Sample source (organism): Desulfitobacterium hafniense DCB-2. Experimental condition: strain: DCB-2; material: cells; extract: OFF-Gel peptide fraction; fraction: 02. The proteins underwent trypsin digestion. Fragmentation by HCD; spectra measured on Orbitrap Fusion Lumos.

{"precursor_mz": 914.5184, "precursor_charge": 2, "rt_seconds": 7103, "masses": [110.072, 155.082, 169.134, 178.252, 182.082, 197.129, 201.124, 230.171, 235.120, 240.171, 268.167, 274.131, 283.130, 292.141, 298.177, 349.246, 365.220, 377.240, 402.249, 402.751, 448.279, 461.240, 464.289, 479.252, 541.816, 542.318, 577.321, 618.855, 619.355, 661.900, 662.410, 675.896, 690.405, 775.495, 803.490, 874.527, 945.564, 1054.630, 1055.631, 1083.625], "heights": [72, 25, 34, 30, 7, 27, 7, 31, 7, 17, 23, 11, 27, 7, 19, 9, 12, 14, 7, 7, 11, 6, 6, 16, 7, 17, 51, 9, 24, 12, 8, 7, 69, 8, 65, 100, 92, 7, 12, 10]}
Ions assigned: b6 at 874.527, b7 at 945.564, imm H at 110.072, b4 at 690.405, b5 at 803.490, b3 at 577.321, int. PV-CO at 169.134, intact tag at 230.171, int. PV at 197.129, y2 at 283.130, int. PG at 155.082, int. PGL at 268.167, int. PVT at 298.177, y4 at 479.252, b1 at 377.240, int. PGLP at 365.220, b2 at 448.279, b10++ at 618.855, a1 at 349.246, a4 at 662.410, a5 at 775.495, int. HP at 235.120, int. HPG at 292.141, y1 at 182.082, int. VT at 201.124, b8++ at 541.816, int. PGLPV at 464.289, y4-H2O at 461.240
Peptide matches: {"[+229.1629]-FAELLAAHPGLPVTY": "almost certain"}
Elemental formula: C85[13C]4H135N18[15N]O22
Error: +4.9 ppm
Explained intensity: 83%
From protein: Adenosylcobinamide kinase (Dhaf_3286, B8G2F4)
Position in protein: 18-32
Specificity: one end was not made by the enzyme
Order taken from the database: P9-G10, P12-V13